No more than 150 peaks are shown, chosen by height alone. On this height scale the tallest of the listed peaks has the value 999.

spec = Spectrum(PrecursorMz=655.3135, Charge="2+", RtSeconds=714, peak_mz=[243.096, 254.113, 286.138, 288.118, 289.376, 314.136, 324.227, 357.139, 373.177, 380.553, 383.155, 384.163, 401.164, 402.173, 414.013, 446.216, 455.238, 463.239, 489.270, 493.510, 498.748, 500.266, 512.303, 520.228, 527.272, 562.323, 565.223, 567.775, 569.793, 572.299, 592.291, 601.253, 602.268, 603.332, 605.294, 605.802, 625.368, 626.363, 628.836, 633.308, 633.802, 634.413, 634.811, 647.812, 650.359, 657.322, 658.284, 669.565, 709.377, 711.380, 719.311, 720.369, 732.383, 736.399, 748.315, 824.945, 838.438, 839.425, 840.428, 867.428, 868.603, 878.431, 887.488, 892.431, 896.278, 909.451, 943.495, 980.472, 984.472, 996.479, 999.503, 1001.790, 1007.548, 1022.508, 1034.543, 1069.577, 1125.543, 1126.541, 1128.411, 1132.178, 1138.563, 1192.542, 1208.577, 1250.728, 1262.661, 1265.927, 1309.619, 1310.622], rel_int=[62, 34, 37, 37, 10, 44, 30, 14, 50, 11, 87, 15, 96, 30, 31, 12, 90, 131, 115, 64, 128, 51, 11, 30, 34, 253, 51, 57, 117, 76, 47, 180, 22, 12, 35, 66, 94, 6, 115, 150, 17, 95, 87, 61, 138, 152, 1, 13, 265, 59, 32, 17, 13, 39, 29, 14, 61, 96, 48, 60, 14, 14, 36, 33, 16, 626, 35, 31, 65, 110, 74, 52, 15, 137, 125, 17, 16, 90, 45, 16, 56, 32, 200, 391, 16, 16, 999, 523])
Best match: [+26.0157]-TGESAEFVC[+57.0215]KR
Certainty: likely
Assigned peaks: precursor = 1309.619; y7 = 909.451; precursor iso1 = 1310.622; y5 = 709.377; y4 = 562.323; b6 = 601.253; y3 = 463.239; y8++ = 498.748; y8 = 996.479; b4 = 401.164; y7++ = 455.238; b4-H2O = 383.155; y6 = 838.438; b3 = 314.136; int ESA = 288.118; a3 = 286.138; y7-NH3 = 892.431; b7 = 748.315; y9 = 1125.543; y3-NH3 = 446.216

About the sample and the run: Organism(s): Homo sapiens. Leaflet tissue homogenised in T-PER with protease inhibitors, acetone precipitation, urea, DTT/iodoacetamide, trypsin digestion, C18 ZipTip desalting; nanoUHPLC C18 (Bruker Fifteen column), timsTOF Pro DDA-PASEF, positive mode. The protease here was trypsin.